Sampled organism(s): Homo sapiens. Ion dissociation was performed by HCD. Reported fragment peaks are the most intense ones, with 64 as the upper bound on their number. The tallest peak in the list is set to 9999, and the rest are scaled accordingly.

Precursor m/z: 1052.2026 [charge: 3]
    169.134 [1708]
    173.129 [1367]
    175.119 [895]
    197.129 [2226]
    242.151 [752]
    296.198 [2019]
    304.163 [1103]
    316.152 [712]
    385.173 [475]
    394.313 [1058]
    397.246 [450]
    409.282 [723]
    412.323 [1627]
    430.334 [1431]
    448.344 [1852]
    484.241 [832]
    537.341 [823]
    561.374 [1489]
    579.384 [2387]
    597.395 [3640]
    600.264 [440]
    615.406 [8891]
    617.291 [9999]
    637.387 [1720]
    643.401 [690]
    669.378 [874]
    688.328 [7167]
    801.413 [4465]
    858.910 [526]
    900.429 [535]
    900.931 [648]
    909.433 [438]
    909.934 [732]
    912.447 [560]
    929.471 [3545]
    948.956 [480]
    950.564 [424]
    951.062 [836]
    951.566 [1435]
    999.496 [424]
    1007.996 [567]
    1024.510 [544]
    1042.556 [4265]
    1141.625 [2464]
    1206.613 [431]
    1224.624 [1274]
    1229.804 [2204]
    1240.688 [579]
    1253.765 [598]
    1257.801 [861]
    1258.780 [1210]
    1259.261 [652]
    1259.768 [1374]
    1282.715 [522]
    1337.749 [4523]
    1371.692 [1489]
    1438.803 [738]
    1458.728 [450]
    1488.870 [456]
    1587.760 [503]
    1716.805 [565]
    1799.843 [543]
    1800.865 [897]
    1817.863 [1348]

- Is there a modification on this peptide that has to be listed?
  The answer is no.

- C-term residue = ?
  R (arginine).

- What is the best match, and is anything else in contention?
  1) SLDSVANSIHSLFSEETPVVLQLAPSEER (0.99)

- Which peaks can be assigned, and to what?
  - y5, 617.291
- y6, 688.328
- y12, 1337.749
- y7, 801.413
- y9, 1042.556
- y8, 929.471
- y10, 1141.625
- internal PV, 197.129
- internal PVV, 296.198
- internal PV-CO, 169.134
- b13, 1371.692
- a2, 173.129
- b17, 1817.863
- b12, 1224.624
- y2, 304.163
- y1, 175.119
- y12++, 669.378
- b5-H2O, 484.241
- internal PVVLQ, 537.341
- internal LQ, 242.151
- y13, 1438.803
- b17++ M+1, 909.934
- internal PVVL, 409.282
- b3, 316.152
- b17-H2O++ M+1, 900.931
- y11, 1240.688
- b16, 1716.805
- y8-NH3, 912.447
- b10, 1024.510
- b17-H2O, 1799.843
- b17-H2O++, 900.429
- b16++, 858.910
- b15, 1587.760
- b18-H2O++, 948.956
- b4-H2O, 385.173
- b14, 1458.728
- internal TPVV, 397.246
- y5-NH3, 600.264
- b17++, 909.433
- b12-H2O, 1206.613

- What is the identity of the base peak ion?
  The peak at m/z 617.291 is the ion y5, which here means the last 5 residues (PSEER), charge 1+.

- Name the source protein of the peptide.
  Renin receptor (ATP6AP2, O75787), residues 105 to 133.